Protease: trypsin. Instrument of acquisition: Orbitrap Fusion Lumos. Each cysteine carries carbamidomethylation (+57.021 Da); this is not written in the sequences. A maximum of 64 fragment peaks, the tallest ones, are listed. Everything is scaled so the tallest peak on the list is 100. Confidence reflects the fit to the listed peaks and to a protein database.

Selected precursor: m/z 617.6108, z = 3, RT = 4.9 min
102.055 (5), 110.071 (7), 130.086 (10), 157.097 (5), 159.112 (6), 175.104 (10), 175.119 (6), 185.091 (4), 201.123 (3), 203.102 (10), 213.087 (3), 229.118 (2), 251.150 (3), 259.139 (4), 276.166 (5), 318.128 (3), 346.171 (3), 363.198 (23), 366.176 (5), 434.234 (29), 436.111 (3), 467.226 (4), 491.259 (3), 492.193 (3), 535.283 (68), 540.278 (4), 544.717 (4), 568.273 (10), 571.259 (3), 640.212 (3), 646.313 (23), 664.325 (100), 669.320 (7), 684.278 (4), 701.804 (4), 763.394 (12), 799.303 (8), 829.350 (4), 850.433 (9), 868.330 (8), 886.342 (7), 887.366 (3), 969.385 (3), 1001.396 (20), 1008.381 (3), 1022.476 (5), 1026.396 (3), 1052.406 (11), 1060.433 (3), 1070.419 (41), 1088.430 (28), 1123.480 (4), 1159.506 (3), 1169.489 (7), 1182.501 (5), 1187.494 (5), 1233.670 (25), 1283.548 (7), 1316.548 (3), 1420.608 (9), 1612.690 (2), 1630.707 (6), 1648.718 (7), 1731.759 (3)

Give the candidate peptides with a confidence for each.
{"TTDLHTCGDSVETASTR": "99%"}

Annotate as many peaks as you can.
102.055 = immonium E | 110.071 = immonium H | 175.104 = a2 | 175.119 = y1 | 185.091 = b2-H2O | 201.123 = internal DL-CO | 203.102 = b2 | 229.118 = internal DL | 251.150 = internal LH | 259.139 = y2-NH3 | 276.166 = y2 | 318.128 = b3 | 346.171 = y3-NH3 | 363.198 = y3 | 366.176 = internal DLH | 434.234 = y4 | 467.226 = internal TDLH | 492.193 = b9-H2O^2 | 535.283 = y5 | 540.278 = a5 | 544.717 = b10^2 | 568.273 = b5 | 646.313 = y6-H2O | 664.325 = y6 | 669.320 = b6 | 701.804 = y13-H2O^2 | 763.394 = y7 | 829.350 = b7 | 850.433 = y8 | 1001.396 = b9 | 1022.476 = y10 | 1060.433 = a10 | 1070.419 = b10-H2O | 1088.430 = b10 | 1159.506 = a11 | 1169.489 = b11-H2O | 1182.501 = y11 | 1187.494 = b11 | 1283.548 = y12 | 1316.548 = b12 | 1420.608 = y13 | 1630.707 = y15-H2O | 1648.718 = y15 | 1731.759 = y16-H2O

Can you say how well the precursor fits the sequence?
The m/z should be 617.6110 in theory, so the error is -0.4 ppm.